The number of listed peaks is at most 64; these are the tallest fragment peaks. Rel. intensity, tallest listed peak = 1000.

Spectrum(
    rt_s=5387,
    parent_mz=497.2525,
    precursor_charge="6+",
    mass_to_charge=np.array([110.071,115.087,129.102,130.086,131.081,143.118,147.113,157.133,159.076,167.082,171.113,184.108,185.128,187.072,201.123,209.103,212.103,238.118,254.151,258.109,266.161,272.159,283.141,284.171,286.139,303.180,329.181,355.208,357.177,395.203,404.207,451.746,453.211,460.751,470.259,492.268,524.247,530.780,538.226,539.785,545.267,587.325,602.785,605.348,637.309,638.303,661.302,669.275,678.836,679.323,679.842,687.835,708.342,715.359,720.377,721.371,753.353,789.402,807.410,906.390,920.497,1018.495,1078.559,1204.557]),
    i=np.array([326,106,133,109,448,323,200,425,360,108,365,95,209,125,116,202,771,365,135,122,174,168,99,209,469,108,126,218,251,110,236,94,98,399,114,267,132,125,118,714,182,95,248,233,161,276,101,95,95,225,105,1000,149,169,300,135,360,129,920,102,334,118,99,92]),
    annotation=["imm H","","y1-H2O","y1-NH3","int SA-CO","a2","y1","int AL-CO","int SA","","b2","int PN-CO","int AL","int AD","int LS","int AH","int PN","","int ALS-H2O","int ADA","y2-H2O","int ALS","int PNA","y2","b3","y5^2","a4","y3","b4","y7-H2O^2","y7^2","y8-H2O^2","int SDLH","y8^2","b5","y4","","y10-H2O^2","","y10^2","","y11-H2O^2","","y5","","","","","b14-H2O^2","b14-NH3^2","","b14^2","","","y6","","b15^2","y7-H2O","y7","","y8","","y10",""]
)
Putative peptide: VADALT[Dehydrated]NAVAHVDDMPNALSALSDLHAHK
Chance of being right: 0.40
Also possible: VADALTNAVAHVD[Dehydrated]DMPNALSALSDLHAHK (0.20); VADALTNAVAHVDD[Dehydrated]MPNALSALSDLHAHK (0.20)
The doubt is over which residue is modified.
Protein: Hemoglobin subunit alpha (HBA1, P69905) | Taxon: Homo sapiens | Measured neutral mass: 2977.471 Da

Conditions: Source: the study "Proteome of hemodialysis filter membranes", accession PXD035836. The sample was sourced from Homo sapiens. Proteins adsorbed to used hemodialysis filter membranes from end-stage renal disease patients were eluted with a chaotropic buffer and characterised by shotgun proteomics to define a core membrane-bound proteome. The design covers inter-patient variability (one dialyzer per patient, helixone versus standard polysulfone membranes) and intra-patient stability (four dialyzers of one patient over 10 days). Sample details: material: hemodialysis membrane eluate; clinical group: end stage renal disease; treatment: hemodialysis; extract: chaotropic buffer elution; time: day 9; method: Orbitrap Exploris 480 with FAIMS. The digest was prepared with trypsin. Fragment ions were generated by HCD.